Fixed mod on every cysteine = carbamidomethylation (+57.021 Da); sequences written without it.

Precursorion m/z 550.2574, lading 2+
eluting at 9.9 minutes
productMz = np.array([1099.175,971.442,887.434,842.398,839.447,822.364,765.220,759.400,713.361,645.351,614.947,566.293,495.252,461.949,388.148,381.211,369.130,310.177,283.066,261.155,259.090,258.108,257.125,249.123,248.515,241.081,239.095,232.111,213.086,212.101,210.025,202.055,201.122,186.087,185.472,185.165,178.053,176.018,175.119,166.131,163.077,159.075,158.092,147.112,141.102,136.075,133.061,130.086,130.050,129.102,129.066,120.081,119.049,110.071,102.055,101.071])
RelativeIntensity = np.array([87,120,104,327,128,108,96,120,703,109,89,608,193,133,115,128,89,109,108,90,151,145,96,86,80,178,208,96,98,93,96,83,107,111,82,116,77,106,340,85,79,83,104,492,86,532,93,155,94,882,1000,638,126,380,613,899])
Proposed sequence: GAEEFANAYK
How sure: almost certain, 99%
Elemental formula: C49H70N12O17; Calculated mass: 1098.4982 Da; Error: +1.9 ppm; Protein match: ABC transporter G family member 2 (abcG2, Q9NGP5); Taxon: Dictyostelium discoideum; Stretches of unproven order: G1-A2
Assigned peaks: 101.071 a2+ | 102.055 imm E | 120.081 imm F | 129.066 b2+ | 129.102 y1-H2O+ | 130.086 y1-NH3+ | 136.075 imm Y | 147.112 y1+ | 158.092 internal AN-CO | 186.087 internal AN | 241.081 internal EE-H2O | 257.125 internal ANA | 258.108 b3+ | 259.090 internal EE | 310.177 y2+ | 381.211 y3+ | 495.252 y4+ | 566.293 y5+ | 713.361 y6+ | 842.398 y7+ | 971.442 y8+

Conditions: Organisms in this study: Dictyostelium discoideum and Salmonella enterica subsp. enterica serovar Typhimurium str. 14028S. Sample details: fraction: gel slice 2. Cleavage enzyme: trypsin. These are HCD spectra acquired on Q Exactive.